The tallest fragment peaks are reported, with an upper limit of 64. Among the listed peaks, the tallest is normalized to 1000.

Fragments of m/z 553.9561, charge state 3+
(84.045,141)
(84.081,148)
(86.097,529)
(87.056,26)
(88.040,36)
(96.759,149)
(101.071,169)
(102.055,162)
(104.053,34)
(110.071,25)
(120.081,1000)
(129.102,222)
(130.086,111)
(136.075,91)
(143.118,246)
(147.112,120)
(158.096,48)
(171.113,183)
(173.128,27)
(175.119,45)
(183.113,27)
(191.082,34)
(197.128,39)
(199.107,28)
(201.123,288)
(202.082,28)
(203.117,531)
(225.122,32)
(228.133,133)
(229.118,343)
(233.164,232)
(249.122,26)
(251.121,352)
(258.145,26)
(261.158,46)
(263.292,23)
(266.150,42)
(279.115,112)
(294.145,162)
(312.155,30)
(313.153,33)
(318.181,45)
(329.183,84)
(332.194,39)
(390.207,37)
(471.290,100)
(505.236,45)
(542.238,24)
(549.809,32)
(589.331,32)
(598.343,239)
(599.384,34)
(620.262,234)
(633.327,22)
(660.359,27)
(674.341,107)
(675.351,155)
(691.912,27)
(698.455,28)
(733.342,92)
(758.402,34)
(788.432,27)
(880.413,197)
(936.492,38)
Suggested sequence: FMADPTNNAVKPNLK (secure, 99%)
Modifications: none; Chemical formula: C73H118N20O22S; Monoisotopic mass: 1658.8450 Da; Precursor error: +0.9 ppm; Matched intensity: 41%; Cleavages seen: 7 of 14; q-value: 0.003; Protein: Aminopeptidase (TRIADDRAFT_20166, B3RHX4); Protein positions: 709-723; Residues whose order the peaks leave open: F1-M2, A3-D4, T6-A9, P12-L14
Ion assignments:
84.08  immonium K-NH3
86.10  immonium L/I
87.06  immonium N
88.04  immonium D
104.05  immonium M
120.08  immonium F
129.10  y1-H2O
130.09  y1-NH3
147.11  y1
251.12  a2
279.12  b2
471.29  y4
549.81  y10(2+)
589.33  y11-H2O(2+)
598.34  y11(2+)
599.38  y5
698.46  y6

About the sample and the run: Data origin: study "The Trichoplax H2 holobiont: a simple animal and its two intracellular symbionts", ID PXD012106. This sample is of Trichoplax sp. H2 origin. Enzyme: trypsin. The measurements used Q Exactive as the mass spectrometer and HCD for fragmentation.